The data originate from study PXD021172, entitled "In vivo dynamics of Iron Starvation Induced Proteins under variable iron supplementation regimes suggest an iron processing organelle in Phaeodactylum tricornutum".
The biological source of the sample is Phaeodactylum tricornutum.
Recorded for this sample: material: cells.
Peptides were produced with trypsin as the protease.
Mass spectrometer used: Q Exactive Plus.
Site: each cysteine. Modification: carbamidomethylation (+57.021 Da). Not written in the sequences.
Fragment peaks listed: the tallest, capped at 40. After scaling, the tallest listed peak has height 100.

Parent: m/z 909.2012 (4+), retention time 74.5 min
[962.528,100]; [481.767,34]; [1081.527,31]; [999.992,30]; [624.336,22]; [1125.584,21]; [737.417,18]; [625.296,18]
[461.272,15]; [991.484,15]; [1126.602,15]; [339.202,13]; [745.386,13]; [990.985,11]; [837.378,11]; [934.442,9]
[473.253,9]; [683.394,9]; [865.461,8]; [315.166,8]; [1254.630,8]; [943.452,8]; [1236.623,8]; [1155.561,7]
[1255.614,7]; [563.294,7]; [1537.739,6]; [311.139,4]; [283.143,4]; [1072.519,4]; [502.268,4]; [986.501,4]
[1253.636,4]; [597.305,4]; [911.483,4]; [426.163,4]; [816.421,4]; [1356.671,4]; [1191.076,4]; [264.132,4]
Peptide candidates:
1. AKDFYPDPVEALHVDTSLYFAQ[+0.9840]YPQLYSGVAK (prob. 75%)
2. AKDFYPDPVEALHVDTSLYFAQYPQLYSGVAK isolated at M+1 (prob. 5%)
3. other (prob. 20%)
Species: Phaeodactylum tricornutum | Observed mass: 3632.776 Da
Ions assigned, assuming the first: 283.143 int FY-CO, 311.139 int FY, 315.166 b3, 339.202 int PQL, 426.163 int DFY, 461.272 y5, 473.253 y9-NH3^2, 481.767 y9^2, 502.268 int YPQL, 563.294 y10^2, 597.305 a5, 624.336 y6, 625.296 b5, 737.417 y7, 837.378 b7, 865.461 y8, 934.442 b8, 943.452 b17^2, 962.528 y9, 990.985 b18-H2O^2, 991.484 b18-NH3^2, 999.992 b18^2, 1072.519 b19-H2O^2, 1081.527 b19^2, 1125.584 y10, 1236.623 y22^2, 1254.630 y11